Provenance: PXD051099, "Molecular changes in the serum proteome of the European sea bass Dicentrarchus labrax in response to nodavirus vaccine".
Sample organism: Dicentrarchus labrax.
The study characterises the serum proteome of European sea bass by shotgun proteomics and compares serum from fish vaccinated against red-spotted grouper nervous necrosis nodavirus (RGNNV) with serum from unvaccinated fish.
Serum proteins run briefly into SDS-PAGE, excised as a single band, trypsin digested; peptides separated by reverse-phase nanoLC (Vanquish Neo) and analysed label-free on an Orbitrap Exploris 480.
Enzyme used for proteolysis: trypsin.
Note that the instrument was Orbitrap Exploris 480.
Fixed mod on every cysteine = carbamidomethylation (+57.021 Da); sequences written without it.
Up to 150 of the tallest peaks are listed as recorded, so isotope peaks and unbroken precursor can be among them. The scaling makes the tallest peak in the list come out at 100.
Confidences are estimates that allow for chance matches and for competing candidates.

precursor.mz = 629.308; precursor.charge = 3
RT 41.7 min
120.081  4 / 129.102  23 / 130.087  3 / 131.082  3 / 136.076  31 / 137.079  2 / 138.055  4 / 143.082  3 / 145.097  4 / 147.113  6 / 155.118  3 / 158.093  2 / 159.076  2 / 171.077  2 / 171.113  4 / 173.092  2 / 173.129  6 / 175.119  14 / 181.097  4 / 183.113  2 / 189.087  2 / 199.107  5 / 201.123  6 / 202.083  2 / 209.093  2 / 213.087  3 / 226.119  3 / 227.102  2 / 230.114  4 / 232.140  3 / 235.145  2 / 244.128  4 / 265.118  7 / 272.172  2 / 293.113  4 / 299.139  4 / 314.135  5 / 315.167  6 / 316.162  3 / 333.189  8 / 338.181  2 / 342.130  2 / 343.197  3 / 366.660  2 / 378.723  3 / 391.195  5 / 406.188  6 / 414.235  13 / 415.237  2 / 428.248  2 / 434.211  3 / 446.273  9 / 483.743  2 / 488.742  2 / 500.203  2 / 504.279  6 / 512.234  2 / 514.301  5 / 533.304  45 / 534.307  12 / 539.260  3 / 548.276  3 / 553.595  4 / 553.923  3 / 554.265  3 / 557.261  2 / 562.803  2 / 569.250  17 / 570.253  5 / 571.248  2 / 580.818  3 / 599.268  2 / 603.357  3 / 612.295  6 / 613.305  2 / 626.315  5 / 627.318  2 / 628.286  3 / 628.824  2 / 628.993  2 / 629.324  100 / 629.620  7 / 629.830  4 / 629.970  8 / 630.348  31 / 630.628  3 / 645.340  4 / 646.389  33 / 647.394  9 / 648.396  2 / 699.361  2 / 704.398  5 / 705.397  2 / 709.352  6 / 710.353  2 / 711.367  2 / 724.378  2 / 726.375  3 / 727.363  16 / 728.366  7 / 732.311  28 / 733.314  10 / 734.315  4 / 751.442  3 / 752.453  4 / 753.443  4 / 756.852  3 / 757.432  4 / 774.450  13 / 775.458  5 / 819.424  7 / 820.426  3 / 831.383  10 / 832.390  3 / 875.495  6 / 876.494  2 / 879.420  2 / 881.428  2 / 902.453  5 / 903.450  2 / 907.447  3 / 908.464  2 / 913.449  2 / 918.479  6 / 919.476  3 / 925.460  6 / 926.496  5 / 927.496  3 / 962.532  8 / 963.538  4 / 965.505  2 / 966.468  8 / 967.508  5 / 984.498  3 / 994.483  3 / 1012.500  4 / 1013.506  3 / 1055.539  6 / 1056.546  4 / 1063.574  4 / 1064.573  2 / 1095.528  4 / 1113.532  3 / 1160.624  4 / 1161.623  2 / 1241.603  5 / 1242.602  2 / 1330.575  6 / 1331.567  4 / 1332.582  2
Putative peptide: LSNLKPEDSAVYYCAR
Probability correct: 99%
Close rivals: none in contention
Modified residues: only the fixed ones
Formula: C82H128N22O27S
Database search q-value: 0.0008
Order not shown by the fragments: L1-S2, P6-S9, C14-A15
Marked peaks:
m/z 136.076: Imm-Y
m/z 137.079: Imm-Y M+1
m/z 158.093: y1-NH3
m/z 173.129: a2
m/z 175.119: y1
m/z 183.113: b2-H2O
m/z 201.123: b2
m/z 315.167: b3
m/z 342.130: PED internal
m/z 366.660: y5²⁺
m/z 406.188: y3
m/z 428.248: b4
m/z 483.743: b9-H2O²⁺
m/z 569.250: y4
m/z 570.253: y4 M+1
m/z 599.268: PEDSAV internal
m/z 732.311: y5
m/z 733.314: y5 M+1
m/z 734.315: y5 M+2
m/z 831.383: y6
m/z 832.390: y6 M+1
m/z 984.498: b9
m/z 1055.539: b10
m/z 1056.546: b10 M+1
m/z 1330.575: y11
m/z 1331.567: y11 M+1
m/z 1332.582: y11 M+2